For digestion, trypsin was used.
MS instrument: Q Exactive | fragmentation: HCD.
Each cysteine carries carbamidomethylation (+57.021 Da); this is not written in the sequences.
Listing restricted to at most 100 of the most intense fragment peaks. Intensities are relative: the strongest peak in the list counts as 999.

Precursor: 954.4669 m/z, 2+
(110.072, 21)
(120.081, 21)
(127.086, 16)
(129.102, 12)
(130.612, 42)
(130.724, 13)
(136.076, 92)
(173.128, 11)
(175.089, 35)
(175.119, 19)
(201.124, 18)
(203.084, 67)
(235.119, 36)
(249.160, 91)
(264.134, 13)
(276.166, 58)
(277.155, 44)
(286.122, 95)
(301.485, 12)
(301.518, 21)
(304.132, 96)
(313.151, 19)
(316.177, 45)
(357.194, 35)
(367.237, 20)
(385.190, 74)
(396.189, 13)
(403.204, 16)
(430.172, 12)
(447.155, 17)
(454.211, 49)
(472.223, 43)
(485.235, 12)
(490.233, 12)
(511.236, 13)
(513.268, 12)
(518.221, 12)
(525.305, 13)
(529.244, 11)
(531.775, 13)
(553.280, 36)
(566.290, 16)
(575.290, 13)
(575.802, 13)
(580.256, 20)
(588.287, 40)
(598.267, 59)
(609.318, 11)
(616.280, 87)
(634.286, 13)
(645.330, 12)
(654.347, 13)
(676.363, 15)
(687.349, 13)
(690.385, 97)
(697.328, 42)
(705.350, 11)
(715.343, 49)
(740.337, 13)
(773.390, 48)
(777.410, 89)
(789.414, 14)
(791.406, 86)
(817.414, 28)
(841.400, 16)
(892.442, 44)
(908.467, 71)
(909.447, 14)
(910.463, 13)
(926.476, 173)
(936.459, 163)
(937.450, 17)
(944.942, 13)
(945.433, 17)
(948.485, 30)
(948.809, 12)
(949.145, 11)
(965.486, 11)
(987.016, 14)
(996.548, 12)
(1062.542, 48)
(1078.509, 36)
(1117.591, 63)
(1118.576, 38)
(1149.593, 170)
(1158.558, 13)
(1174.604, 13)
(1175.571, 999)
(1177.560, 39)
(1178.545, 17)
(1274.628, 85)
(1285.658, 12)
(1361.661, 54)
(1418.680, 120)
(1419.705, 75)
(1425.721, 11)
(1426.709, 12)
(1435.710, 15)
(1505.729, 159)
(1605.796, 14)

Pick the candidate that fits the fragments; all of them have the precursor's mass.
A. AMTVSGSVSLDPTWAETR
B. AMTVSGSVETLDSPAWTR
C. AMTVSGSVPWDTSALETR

Option C: AMTVSGSVPWDTSALETR. Counting the matched b and y ions gives 13 for A, 13 for B and 17 for C.

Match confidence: highly likely
Fragment assignments: 173.128 int(TV-CO) | 175.089 a2 | 175.119 y1 | 201.124 int(TV) | 203.084 b2 | 276.166 y2 | 286.122 b3-H2O | 304.132 b3 | 385.190 b4-H2O | 403.204 b4 | 472.223 b5-H2O | 490.233 b5 | 529.244 b6-H2O | 588.287 y10^2+ | 616.280 b7-H2O | 634.286 b7 | 676.363 y6 | 715.343 b8-H2O | 777.410 y7 | 892.442 y8 | 1078.509 y9 | 1158.558 y10-NH3 | 1175.571 y10 | 1274.628 y11 | 1361.661 y12 | 1418.680 y13 | 1505.729 y14